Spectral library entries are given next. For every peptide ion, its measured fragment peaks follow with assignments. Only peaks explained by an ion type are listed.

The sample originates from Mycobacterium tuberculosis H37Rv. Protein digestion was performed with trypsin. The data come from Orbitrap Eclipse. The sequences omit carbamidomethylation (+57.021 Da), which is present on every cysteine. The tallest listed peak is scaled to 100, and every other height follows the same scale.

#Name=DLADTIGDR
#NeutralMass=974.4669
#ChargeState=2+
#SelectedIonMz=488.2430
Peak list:
(158.09,6) (y1-NH3)
(175.12,27) (y1)
(201.12,100) (a2)
(229.12,9) (b2)
(561.30,12) (y5)
(676.33,17) (y6)
Assignment confidence: 99%

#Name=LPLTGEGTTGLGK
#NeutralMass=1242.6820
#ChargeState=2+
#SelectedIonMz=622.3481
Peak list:
(129.10,5) (y1-H2O)
(147.11,3) (y1)
(183.15,56) (a2)
(186.12,3) (y2-H2O)
(187.14,3) (LT-CO internal)
(204.13,15) (y2)
(211.14,44) (b2)
(215.14,3) (LT internal)
(294.18,3) (PLT-H2O internal)
(312.19,12) (PLT internal)
(317.22,4) (y3)
(324.23,9) (b3)
(369.21,3) (PLTG internal)
(374.24,9) (y4)
(407.27,3) (b4-H2O)
(425.28,7) (b4)
(475.29,8) (y5)
(498.26,3) (PLTGE internal)
(508.28,3) (y11-H2O(2+))
(556.80,31) (y12-H2O(2+))
(565.81,79) (y12(2+))
(576.34,3) (y6)
(613.34,8) (precursor-H2O(2+))
(633.36,20) (y7)
(762.40,9) (y8)
(819.42,51) (y9)
(902.46,7) (y10-H2O)
(909.47,3) (b10-H2O)
(920.47,100) (y10)
(927.48,4) (b10)
(1015.54,7) (y11-H2O)
(1033.55,49) (y11)
(1130.60,14) (y12)
Assignment confidence: 99%